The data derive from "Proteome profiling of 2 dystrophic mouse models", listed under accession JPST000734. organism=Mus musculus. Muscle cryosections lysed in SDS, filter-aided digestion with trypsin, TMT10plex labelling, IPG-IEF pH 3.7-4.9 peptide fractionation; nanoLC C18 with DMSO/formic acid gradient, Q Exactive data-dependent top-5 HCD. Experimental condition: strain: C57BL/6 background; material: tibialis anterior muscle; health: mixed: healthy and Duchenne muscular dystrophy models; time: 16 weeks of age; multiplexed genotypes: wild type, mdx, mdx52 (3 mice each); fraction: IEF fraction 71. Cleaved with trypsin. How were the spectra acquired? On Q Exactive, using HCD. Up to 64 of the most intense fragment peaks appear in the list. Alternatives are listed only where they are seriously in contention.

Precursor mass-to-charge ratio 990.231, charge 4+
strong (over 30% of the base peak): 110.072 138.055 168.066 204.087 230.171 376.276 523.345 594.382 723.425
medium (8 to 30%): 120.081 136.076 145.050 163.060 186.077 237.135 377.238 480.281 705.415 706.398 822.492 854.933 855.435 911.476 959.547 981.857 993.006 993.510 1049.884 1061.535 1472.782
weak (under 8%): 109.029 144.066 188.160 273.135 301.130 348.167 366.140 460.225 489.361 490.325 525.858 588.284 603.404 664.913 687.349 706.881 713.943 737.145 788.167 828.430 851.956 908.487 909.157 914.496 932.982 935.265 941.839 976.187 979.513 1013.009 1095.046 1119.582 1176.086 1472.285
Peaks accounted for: no assignments
Best candidate: unidentified
Precursor neutral mass: 3956.895 Da